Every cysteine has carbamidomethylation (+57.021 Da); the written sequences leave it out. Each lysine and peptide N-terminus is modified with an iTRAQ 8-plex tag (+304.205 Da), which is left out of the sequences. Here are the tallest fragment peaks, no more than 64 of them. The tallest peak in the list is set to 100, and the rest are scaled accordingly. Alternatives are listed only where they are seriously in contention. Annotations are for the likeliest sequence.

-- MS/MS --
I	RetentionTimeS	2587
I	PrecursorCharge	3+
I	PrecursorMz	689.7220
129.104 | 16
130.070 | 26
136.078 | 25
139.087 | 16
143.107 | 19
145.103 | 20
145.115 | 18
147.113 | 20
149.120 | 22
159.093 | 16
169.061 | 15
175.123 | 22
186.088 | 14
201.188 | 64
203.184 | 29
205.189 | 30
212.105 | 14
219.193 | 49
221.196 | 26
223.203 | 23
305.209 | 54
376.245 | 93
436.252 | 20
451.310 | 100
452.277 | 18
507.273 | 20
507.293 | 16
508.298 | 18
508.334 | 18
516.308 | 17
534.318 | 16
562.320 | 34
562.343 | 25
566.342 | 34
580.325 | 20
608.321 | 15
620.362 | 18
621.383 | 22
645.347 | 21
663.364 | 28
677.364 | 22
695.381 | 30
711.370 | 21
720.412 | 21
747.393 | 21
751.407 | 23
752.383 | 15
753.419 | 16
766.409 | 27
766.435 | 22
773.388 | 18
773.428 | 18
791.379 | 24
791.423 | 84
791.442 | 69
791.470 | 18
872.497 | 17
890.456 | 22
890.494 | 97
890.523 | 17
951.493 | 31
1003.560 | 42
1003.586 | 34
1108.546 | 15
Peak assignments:
| m/z | ion |
|---|---|
| 159.093 | imm(W) |
| 305.209 | whole tag |
| 376.245 | b1 |
| 451.310 | y1 |
| 534.318 | a2 |
| 562.320 | b2 |
| 566.342 | y2 |
| 580.325 | y8-H2O++ |
| 645.347 | b3-H2O |
| 663.364 | b3 |
| 677.364 | y3-H2O |
| 695.381 | y3 |
| 753.419 | y11++ |
| 766.435 | y4 |
| 773.428 | b4-H2O |
| 791.442 | b4 |
| 872.497 | b5-H2O |
| 890.494 | b5 |
| 951.493 | y6 |
| 1003.586 | b6 |
Proposed peptide: AWTQVLLGQAEDK, probability 99%
Modifications: only the fixed ones
Chemical formula: C79[13C]14H151N23[15N]2O27
Theoretical neutral mass: 2066.1622 Da
Mass error: -8.7 ppm
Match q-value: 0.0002
Protein: AAA+ ATPase domain-containing protein (DYNC1H1, A0ABI7XU61)
Location: 921-933
Protein's organism: Felis catus
Observed mass: 2066.144 Da
Order not fixed by the main ion series: G8-Q9

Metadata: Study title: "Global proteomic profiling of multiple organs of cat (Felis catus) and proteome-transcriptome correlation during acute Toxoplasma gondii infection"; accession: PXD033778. The sample comes from Felis catus. Recorded for this sample: time: 7 days post-infection. The protease used was trypsin. MS/MS acquired on TripleTOF 5600.